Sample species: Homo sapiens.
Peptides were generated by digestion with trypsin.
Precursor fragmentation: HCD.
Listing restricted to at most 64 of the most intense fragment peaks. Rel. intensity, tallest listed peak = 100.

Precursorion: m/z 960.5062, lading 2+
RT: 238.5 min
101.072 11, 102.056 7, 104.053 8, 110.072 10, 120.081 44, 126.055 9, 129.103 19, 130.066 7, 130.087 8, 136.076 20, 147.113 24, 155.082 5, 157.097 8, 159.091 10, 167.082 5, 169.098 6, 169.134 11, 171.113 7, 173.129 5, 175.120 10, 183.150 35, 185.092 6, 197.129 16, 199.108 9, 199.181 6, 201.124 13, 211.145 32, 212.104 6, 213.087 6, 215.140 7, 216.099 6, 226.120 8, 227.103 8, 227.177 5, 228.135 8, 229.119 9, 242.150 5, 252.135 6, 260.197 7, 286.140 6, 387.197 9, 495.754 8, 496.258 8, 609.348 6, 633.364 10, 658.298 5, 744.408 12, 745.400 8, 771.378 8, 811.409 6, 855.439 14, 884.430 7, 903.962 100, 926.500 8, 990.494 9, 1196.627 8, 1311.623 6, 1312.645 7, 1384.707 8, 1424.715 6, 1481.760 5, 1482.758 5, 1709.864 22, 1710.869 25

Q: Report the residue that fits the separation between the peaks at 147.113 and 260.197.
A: They sit 113.084 apart, and that matches leucine or isoleucine (L/I) (residue mass 113.084).

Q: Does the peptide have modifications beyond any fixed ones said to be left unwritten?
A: Yes, the peptide carries carbamidomethylation on C8.

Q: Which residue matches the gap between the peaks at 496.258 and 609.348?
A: The peaks are 113.090 apart, matching leucine or isoleucine (L/I) with residue mass 113.084.

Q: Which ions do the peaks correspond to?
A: [(147.113, "y1"), (260.197, "y2"), (1196.627, "y10"), (1481.760, "y13"), (1709.864, "y15"), (855.439, "y15 2+"), (903.962, "y16 2+"), (211.145, "b2"), (496.258, "b5"), (609.348, "b6"), (1311.623, "b12"), (129.103, "y1-H2O"), (130.087, "y1-NH3"), (183.150, "a2"), (171.113, "internal GL"), (173.129, "internal LS-CO"), (201.124, "internal LS"), (216.099, "internal SQ"), (228.135, "internal QV"), (229.119, "internal LD"), (286.140, "internal GLD"), (101.072, "imm(Q)"), (104.053, "imm(M)"), (120.081, "imm(F)"), (1482.758, "y13 isotope"), (1710.869, "y15 isotope")]

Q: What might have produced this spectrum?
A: IPPMGLDC[Carbamidomethyl]LSQVTTFLK
Posterior probability: 0.99